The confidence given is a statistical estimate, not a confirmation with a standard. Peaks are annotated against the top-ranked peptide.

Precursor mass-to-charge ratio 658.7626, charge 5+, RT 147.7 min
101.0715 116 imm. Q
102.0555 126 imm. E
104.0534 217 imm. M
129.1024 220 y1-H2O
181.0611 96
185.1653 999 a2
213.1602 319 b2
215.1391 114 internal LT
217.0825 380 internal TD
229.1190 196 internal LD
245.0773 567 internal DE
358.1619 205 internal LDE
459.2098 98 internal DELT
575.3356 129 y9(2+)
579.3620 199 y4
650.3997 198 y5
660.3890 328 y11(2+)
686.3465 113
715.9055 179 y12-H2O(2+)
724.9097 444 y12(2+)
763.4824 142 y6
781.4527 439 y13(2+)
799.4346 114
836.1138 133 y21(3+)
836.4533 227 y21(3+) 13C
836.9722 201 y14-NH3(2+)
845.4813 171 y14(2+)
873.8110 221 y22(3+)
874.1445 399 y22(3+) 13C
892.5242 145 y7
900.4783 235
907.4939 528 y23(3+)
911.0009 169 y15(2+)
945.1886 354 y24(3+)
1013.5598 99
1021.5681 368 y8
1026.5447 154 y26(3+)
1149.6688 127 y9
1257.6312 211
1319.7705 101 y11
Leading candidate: VLDELTLARTDLEMQIEGLKEELAYLRK
Confidence in the match: 0.99
Modifications: none
Elemental formula: C145H245N37O47S
Calculated mass: 3288.7639 Da
Mass error: +3.9 ppm
Bonds covered: 16 of 27
Protein's organism: Homo sapiens
Residues whose order the peaks leave open: V1-L2, D3-E4, A8-E13, G18-L19, Y25-K28

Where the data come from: Origin (species): Homo sapiens. Proteins were digested with trypsin. Spectra were acquired by HCD fragmentation.